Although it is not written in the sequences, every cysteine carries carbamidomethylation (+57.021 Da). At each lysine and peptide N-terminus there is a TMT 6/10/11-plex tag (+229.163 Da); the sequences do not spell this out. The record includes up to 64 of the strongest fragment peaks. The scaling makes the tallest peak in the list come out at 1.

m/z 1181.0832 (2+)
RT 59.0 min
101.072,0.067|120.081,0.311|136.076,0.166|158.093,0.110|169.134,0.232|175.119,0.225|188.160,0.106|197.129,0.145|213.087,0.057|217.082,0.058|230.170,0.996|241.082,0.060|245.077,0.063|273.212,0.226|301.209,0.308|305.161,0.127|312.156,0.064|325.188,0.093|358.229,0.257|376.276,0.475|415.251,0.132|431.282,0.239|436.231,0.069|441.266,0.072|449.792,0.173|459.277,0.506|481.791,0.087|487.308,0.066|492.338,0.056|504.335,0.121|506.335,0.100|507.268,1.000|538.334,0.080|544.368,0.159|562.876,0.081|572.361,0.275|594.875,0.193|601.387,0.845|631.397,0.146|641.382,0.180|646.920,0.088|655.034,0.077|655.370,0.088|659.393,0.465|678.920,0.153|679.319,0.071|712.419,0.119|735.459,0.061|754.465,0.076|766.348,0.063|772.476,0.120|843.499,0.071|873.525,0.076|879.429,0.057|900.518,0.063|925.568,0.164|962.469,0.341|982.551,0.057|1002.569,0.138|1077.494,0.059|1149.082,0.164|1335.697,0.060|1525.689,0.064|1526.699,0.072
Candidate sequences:
- AGTLSITEFADM[Oxidation]LSGN[Deamidated]AGGFR 0.99
Modifications: oxidation on M12 and deamidation on N16; Chemical formula: C99[13C]4H162N25[15N]O35S; Monoisotopic mass: 2360.1521 Da; Cleavages seen: 15 of 20; Measured neutral mass: 2360.152 Da
Matched peaks:
101.072,0.067 (unknown)|120.081,0.311 (imm(F))|136.076,0.166 (unknown)|158.093,0.110 (y1-NH3)|169.134,0.232 (unknown)|175.119,0.225 (y1)|188.160,0.106 (unknown)|197.129,0.145 (unknown)|213.087,0.057 (unknown)|217.082,0.058 (unknown)|230.170,0.996 (intact tag)|241.082,0.060 (unknown)|245.077,0.063 (unknown)|273.212,0.226 (a1)|301.209,0.308 (b1)|305.161,0.127 (y2-NH3)|312.156,0.064 (unknown)|325.188,0.093 (unknown)|358.229,0.257 (b2)|376.276,0.475 (unknown)|415.251,0.132 (unknown)|431.282,0.239 (a3)|436.231,0.069 (y4)|441.266,0.072 (b3-H2O)|449.792,0.173 (unknown)|459.277,0.506 (b3)|481.791,0.087 (unknown)|487.308,0.066 (unknown)|492.338,0.056 (unknown)|504.335,0.121 (unknown)|506.335,0.100 (unknown)|507.268,1.000 (y5)|538.334,0.080 (unknown)|544.368,0.159 (a4)|562.876,0.081 (unknown)|572.361,0.275 (b4)|594.875,0.193 (unknown)|601.387,0.845 (unknown)|631.397,0.146 (a5)|641.382,0.180 (b5-H2O)|646.920,0.088 (unknown)|655.034,0.077 (unknown)|655.370,0.088 (unknown)|659.393,0.465 (b5)|678.920,0.153 (unknown)|679.319,0.071 (y7)|712.419,0.119 (unknown)|735.459,0.061 (unknown)|754.465,0.076 (b6-H2O)|766.348,0.063 (y8)|772.476,0.120 (b6)|843.499,0.071 (unknown)|873.525,0.076 (b7)|879.429,0.057 (y9)|900.518,0.063 (unknown)|925.568,0.164 (unknown)|962.469,0.341 (y10-CH4SO)|982.551,0.057 (unknown)|1002.569,0.138 (b8)|1077.494,0.059 (y11-CH4SO)|1149.082,0.164 (precursor-CH4SO²⁺)|1335.697,0.060 (b11)|1525.689,0.064 (y15-CH4SO)|1526.699,0.072 (y15-CH4SO 13C)

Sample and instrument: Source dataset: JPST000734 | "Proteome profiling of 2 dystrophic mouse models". In terms of species, the sample is from Mus musculus. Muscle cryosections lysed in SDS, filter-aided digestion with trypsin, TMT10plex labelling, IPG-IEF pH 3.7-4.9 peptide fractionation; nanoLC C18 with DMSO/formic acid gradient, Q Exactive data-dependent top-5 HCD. The sample: strain: C57BL/6 background; material: tibialis anterior muscle; health: mixed: healthy and Duchenne muscular dystrophy models; multiplexed genotypes: wild type, mdx, mdx52 (3 mice each); fraction: IEF fraction 15. Digestion protease: trypsin. MS instrument: Q Exactive | fragmentation: HCD.